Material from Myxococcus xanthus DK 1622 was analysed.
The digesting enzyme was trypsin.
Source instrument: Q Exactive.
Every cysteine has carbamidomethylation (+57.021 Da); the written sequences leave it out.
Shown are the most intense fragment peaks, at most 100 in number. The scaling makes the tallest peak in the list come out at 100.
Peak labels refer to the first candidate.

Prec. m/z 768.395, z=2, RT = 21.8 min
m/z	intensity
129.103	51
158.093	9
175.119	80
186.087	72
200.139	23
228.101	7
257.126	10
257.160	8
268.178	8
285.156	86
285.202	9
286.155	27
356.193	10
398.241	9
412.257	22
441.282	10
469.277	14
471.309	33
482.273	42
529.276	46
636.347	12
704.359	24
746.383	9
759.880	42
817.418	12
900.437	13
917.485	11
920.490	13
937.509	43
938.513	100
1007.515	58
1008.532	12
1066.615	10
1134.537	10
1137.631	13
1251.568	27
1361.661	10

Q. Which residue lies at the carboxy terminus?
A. R = arginine.

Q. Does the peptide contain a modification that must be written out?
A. Modifications to report: none.

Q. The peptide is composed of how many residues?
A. 12 residues.

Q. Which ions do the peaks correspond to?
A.
ion	m/z
y1 +R	175.119
y5	636.347
y8 +LEE	1007.515
y10 +ED	1251.568
y11^2 +R	704.359
b2 +KR	285.202
b4 +ED	529.276
b7 +LEE	900.437
b9 +AY	1134.537
b11 +VQ	1361.661
y1-NH3	158.093
y2-NH3	286.155
b2-NH3	268.178
prec-NH3^2	759.880

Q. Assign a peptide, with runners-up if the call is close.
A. KREDLEEAYVQR
Probability: 99%
Alternatives: n/a
Probably mixed in: GQVLAKPGSITPHTK/2 at m/z 767.44, with b2 186.087, b3 285.156, b4 398.241, b5 469.277, y4 482.273, y9 937.509